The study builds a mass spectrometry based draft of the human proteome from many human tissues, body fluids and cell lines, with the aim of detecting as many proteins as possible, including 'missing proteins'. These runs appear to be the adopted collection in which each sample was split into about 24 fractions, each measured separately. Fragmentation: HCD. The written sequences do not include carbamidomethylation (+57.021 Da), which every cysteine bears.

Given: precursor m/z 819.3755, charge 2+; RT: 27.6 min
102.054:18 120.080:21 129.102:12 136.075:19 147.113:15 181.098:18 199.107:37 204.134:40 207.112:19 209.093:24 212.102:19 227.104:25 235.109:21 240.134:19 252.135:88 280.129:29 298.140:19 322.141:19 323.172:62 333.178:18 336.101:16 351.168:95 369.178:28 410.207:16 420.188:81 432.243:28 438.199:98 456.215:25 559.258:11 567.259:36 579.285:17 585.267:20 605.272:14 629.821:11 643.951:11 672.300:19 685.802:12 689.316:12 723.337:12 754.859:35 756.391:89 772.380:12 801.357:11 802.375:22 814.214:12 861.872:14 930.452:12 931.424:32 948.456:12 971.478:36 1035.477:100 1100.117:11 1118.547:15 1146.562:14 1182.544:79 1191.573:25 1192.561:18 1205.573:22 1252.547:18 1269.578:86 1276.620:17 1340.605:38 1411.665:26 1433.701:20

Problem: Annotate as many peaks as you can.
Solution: 147.113 y1+; 432.243 y4+; 579.285 y5+; 723.337 y7+; 948.456 y9+; 1035.477 y10+; 1182.544 y11+; 1269.578 y12+; 1340.605 y13+; 1411.665 y14+; 754.859 y15++; 227.104 b2+; 298.140 b3+; 369.178 b4+; 456.215 b5+; 129.102 y1-H2O+; 756.391 y8-CH4SO+; 802.375 y8-H2O+; 930.452 y9-H2O+; 931.424 y9-NH3+; 971.478 y10-CH4SO+; 1118.547 y11-CH4SO+; 1252.547 y12-NH3+; 1276.620 y13-CH4SO+; 209.093 b2-H2O+; 280.129 b3-H2O+; 351.168 b4-H2O+; 438.199 b5-H2O+; 585.267 b6-H2O+; 672.300 b7-H2O+; 801.357 b8-NH3+; 102.054 a1+; 199.107 a2+; 207.112 internal-SF-CO; 235.109 internal-SF; 240.134 internal-PAA; 322.141 internal-SFS; 559.258 internal-PGSM(+15.99)GL; 120.080 imm. F

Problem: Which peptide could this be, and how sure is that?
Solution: EPAASFSQPGSM(+15.99)GLDK
Est. probability: 0.99
Other contenders: none close